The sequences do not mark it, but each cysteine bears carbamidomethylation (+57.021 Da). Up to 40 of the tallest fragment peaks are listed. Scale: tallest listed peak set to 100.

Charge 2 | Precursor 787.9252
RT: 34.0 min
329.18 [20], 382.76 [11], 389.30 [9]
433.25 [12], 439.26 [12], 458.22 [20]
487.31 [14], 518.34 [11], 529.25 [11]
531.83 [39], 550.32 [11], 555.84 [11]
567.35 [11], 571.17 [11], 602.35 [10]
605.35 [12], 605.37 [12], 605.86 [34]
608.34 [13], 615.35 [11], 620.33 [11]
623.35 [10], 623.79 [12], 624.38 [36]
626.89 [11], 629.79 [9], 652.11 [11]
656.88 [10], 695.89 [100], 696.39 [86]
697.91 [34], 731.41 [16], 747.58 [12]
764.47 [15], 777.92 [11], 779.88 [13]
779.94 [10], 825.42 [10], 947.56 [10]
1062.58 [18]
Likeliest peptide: LAPNNLKPVVAEFY - highly likely, 90%
Formula: C75H115N17O20
Calculated mass: 1573.8504 Da
Mass error: -9.3 ppm
Explained intensity: 27%
Bonds covered: 7 of 13
Protein: Serotransferrin (TF, P02787)
Position in protein: 91-104
Species: Homo sapiens
Neutral mass: 1573.836 Da
Stretches of unproven order: P3-L6, K7-V9, F13-Y14
Fragment matches: 329.18 -> y(2); 458.22 -> y(3); 529.25 -> y(4); 605.35 -> b(6)-H2O; 623.35 -> b(6); 695.89 -> y(12)++; 731.41 -> y(13)++; 947.56 -> b(9)

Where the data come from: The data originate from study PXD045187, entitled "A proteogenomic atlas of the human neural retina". The origin of the sample is Homo sapiens. Recorded for this sample: material: neural retina; clinical group: healthy (no visual impairment). Peptides were produced with chymotrypsin as the protease. MS instrument: timsTOF Pro 2. MS2 resolution: low (0.5 m/z tolerance).